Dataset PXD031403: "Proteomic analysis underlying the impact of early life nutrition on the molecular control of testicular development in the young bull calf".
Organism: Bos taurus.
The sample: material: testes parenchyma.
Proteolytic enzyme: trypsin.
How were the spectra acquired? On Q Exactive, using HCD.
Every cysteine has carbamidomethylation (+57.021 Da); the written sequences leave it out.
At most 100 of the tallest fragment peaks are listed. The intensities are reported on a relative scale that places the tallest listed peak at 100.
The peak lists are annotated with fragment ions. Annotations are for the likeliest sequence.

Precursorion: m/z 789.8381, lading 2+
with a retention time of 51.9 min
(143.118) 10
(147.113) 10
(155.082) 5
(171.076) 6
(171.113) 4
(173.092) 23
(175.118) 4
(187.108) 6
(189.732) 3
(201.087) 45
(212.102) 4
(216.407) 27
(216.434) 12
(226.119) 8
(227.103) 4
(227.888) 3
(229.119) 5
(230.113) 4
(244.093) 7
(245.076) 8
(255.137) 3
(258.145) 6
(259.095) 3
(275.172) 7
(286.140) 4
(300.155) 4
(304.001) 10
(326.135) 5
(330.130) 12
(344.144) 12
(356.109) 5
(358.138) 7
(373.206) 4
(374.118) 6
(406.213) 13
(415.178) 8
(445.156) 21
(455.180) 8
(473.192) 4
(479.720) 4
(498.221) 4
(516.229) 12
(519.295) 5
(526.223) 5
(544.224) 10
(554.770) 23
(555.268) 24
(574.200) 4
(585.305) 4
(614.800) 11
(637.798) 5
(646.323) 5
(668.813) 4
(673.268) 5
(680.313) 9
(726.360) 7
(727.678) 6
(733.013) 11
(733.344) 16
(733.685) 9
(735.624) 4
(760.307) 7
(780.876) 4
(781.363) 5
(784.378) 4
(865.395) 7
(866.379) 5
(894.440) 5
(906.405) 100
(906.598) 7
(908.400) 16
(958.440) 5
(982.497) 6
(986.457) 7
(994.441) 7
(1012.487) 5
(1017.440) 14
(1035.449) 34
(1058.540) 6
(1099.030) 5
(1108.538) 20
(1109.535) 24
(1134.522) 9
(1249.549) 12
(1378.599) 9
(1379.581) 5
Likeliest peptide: none found
Observed mass: 1577.662 Da